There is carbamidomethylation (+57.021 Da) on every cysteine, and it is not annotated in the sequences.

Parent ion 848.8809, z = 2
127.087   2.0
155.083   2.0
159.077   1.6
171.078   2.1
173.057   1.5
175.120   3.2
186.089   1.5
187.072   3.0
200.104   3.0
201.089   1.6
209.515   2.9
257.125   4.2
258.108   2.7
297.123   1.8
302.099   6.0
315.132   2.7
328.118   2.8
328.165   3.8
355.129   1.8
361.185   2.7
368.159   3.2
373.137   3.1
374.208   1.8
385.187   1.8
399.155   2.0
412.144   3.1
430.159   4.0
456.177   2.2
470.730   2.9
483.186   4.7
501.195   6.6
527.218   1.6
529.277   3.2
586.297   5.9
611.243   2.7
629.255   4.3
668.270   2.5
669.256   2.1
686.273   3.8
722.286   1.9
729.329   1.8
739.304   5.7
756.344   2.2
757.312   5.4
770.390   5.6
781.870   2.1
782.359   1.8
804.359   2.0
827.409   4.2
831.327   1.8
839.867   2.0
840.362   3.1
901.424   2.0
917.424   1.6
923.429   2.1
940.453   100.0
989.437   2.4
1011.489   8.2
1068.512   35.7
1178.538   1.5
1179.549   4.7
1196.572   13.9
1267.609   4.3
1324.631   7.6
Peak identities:
y1 175.120
y3 361.185
y5 529.277
y6 586.297
y8 770.390
y9 827.409
y10 940.453
y10(2+) 470.730
y11 1011.489
y12 1068.512
y13 1196.572
y14 1267.609
y15 1324.631
b2 173.057
b3 302.099
b4 373.137
b5 430.159
b6 501.195
b7 629.255
b8 686.273
b9 757.312
y10-NH3 923.429
y13-NH3 1179.549
y18-H2O(2+) 782.359
b4-H2O 355.129
b5-H2O 412.144
b6-H2O 483.186
b7-H2O 611.243
b8-H2O 668.270
b8-NH3 669.256
b9-H2O 739.304
internal-GP-CO 127.087
internal-GP 155.083
internal-GE-CO 159.077
internal-P(ox)G 171.078
internal-QG 186.089
internal-GE 187.072
internal-AQ 200.104
internal-EA 201.089
internal-GAQ 257.125
internal-GEA 258.108
internal-GEAG 315.132
internal-AGAQ 328.165
Candidates, best first: {"DGEAGAQGAP(ox)GP(ox)AGPAGER": "favoured, 75%"}

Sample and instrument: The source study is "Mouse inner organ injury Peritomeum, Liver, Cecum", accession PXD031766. The sample was obtained from Mus musculus. Experimental condition: strain: C57BL/6J; genotype: wild type; material: peritoneum; site: original labeled patch; treatment: surface matrix labeling with NHS-biotin and distant injury; time: 24 hours post injury; extract: streptavidin pulldown of biotin-labeled matrix. The proteins were cleaved with trypsin. Recorded with HCD fragmentation (instrument: Q Exactive HF).